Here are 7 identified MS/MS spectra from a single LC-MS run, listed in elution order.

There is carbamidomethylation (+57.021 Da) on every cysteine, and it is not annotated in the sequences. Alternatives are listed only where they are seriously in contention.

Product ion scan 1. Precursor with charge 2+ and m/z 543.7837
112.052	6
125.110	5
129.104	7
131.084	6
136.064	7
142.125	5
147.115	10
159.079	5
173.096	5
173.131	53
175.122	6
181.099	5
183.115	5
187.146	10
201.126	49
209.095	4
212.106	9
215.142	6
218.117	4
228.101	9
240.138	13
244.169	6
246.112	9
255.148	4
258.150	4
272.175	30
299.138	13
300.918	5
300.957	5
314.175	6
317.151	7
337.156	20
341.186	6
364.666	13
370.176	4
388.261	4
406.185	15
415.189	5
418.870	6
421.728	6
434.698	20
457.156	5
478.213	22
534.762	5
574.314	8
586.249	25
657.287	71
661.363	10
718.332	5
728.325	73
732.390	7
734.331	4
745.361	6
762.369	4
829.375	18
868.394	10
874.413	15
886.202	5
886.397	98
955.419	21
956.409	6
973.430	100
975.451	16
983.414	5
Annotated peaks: y1 = 147.115, y4 = 388.261, y7 = 661.363, y8 = 732.390, y1-H2O = 129.104, y9-H2O(2+) = 421.728, b2-H2O = 209.095, b3-H2O = 337.156
Candidate peptides:
1. EPQASADAAVK: fairly high

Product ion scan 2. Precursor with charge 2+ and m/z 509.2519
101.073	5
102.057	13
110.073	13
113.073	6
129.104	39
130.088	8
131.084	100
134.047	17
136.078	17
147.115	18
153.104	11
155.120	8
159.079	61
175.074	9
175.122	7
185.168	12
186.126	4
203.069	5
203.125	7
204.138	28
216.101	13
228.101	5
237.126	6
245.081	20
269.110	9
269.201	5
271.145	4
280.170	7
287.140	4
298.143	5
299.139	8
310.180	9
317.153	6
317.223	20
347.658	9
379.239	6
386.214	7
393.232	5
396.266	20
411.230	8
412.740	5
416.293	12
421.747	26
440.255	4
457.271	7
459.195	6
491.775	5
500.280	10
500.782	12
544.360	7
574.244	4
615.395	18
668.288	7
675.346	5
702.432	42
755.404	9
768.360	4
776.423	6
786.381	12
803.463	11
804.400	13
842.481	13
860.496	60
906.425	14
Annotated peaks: y1 = 134.047, y5 = 574.244, b2 = 203.069, b7 = 755.404, y2-H2O = 245.081, b3-H2O = 298.143, a2 = 175.074
Candidate peptides:
1. DSIKPVDED: fairly high

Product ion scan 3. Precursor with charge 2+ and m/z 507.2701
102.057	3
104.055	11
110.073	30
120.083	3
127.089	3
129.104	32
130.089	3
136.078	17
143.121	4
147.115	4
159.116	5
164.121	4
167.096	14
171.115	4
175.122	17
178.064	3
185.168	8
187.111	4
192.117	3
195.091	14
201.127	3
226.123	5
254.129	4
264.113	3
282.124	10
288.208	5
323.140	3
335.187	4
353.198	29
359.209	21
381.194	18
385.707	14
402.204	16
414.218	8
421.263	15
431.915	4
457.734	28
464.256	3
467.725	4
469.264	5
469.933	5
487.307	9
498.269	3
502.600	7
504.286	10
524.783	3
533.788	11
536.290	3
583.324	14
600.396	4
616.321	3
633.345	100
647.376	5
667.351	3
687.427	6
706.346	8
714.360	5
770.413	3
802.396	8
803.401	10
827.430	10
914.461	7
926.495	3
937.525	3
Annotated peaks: y1 = 175.122, y3 = 421.263, y4 = 536.290, y5 = 633.345, y6 = 770.413, y6(2+) = 385.707, y7 = 827.430, y7(2+) = 414.218, y8 = 914.461, y8(2+) = 457.734, b2 = 187.111, b4 = 381.194, y5-NH3 = 616.321, b3-H2O = 226.123, a2 = 159.116, a4 = 353.198, precursor-H2O(2+) = 498.269, int GH-CO = 167.096, int GH = 195.091, int SGH-H2O = 264.113, int SGH = 282.124, immonium H = 110.073, immonium F = 120.083
Candidate peptides:
1. VSGHPDFVR: high

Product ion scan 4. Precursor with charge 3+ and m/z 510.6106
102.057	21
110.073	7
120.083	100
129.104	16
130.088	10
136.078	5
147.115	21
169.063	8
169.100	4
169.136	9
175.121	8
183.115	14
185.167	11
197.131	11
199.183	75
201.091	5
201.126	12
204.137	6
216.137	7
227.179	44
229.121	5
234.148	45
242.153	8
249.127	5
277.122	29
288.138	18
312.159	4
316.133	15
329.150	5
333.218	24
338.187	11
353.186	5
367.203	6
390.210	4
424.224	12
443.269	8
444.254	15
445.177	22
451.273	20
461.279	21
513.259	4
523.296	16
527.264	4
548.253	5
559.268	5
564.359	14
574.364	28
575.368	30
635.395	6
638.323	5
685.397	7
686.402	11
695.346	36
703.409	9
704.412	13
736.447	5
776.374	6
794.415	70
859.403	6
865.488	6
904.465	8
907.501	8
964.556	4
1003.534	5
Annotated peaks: y1 = 175.121, y2 = 338.187, y3 = 451.273, y4 = 564.359, y5 = 635.395, y6 = 736.447, y7 = 865.488, y8 = 964.556, b2 = 229.121, b5-H2O = 548.253, b7-H2O = 776.374, a1 = 102.057, a2 = 201.126, immonium H = 110.073, immonium Y = 136.078
Candidate peptides:
1. EVAEHVETALIYR: fairly high
Likely also present: LLVGDVGYGK/2 at m/z 510.80, with y1 = 147.115, y2 = 204.137, b2 = 227.179, y3 = 367.203, y4 = 424.224, y5 = 523.296, y6 = 638.323, y7 = 695.346, y8 = 794.415, y9 = 907.501

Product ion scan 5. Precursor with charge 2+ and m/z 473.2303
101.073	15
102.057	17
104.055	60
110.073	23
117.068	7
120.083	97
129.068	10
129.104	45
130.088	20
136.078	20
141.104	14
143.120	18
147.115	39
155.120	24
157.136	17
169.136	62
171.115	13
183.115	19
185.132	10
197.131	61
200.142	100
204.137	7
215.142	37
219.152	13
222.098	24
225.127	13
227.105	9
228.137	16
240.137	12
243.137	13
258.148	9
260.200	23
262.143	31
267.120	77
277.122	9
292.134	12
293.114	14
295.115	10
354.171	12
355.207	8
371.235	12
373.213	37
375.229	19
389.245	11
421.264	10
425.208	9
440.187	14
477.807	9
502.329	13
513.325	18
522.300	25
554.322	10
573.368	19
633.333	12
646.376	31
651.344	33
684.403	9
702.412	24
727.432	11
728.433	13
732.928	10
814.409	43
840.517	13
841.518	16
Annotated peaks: y1 = 147.115, y2 = 262.143, y3 = 375.229, y4 = 522.300, y5 = 651.344, y6 = 814.409, b2 = 295.115, y1-H2O = 129.104, y1-NH3 = 130.088, y5-H2O = 633.333, a2 = 267.120, int YEF = 440.187, immonium E = 102.057, immonium M = 104.055, immonium F = 120.083, immonium Y = 136.078
Candidate peptides:
1. MYEFLDK: high

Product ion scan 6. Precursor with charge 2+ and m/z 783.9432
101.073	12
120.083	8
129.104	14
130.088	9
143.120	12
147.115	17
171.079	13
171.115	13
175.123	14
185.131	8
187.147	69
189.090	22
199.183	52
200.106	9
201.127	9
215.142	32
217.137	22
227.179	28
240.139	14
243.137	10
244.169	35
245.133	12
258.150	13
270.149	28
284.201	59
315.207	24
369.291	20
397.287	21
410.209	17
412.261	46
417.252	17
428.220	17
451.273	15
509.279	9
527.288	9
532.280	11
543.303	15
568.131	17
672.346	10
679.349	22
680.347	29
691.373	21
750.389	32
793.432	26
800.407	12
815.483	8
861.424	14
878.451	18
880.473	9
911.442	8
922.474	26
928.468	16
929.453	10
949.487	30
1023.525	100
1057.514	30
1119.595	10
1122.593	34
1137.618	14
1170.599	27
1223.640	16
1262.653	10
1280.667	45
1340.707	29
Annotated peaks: y1 = 147.115, y2 = 244.169, y3 = 315.207, y4 = 412.261, y5 = 543.303, y6 = 672.346, y7 = 800.407, y8 = 928.468, y9 = 1057.514, y10 = 1170.599, y12 = 1340.707, b2 = 227.179, b3 = 284.201, b4 = 397.287, y1-H2O = 129.104, y1-NH3 = 130.088, y8-NH3 = 911.442, b10-H2O = 1137.618, a2 = 199.183, a4 = 369.291, immonium Q = 101.073
Candidate peptides:
1. IIGLLEQQEMPAPK: high
Likely also present: TIEDKEEINASGLAQAFDNGVK/3 at m/z 783.74, with b2 = 215.142, y4 = 417.252, y5 = 532.280, y6 = 679.349, y7 = 750.389, y8 = 878.451, y9 = 949.487, y11 = 1119.595

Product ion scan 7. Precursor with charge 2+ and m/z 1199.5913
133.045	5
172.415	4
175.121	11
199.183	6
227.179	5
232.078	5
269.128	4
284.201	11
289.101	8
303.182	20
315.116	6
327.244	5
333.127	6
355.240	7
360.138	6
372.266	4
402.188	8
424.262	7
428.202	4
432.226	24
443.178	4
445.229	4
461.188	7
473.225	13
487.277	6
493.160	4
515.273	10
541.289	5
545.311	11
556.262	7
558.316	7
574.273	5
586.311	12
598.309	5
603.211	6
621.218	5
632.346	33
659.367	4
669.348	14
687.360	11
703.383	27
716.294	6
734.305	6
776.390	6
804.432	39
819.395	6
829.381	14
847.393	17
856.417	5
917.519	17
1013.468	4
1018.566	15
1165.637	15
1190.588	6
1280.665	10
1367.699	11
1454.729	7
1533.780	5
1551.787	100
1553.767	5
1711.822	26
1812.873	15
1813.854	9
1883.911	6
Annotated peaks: y1 = 175.121, y2 = 303.182, y3 = 432.226, y4 = 545.311, y5 = 632.346, y6 = 703.383, y7 = 804.432, y8 = 917.519, y9 = 1018.566, y10 = 1165.637, y11 = 1280.665, y12 = 1367.699, y13 = 1454.729, y14 = 1551.787, y15 = 1711.822, y15(2+) = 856.417, y16 = 1812.873, y17 = 1883.911, b2 = 227.179, b3 = 284.201, b4 = 355.240, b5 = 515.273, b6 = 586.311, b7 = 687.360, b8 = 847.393, y14-H2O = 1533.780, b7-H2O = 669.348, b8-H2O = 829.381, b10-H2O = 1013.468, a2 = 199.183, a4 = 327.244, a5 = 487.277, a6 = 558.316, a7 = 659.367, a8 = 819.395, precursor-H2O(2+) = 1190.588, int AC = 232.078, int GAC = 289.101, int CAT-H2O = 315.116, int CAT = 333.127, int GACA = 360.138, int LGAC = 402.188, int CATC = 493.160, immonium C(cam) = 133.045
Candidate peptides:
1. LLGACATCPSSDFTLTASIEQR: high

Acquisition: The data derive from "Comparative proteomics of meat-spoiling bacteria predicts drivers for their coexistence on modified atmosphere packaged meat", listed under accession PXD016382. The sample: material: bacterial cells; medium: meat simulation medium; time: exponential growth phase. Proteins were cut into peptides with trypsin. Mass spectrometer Q Exactive HF-X, fragmentation HCD.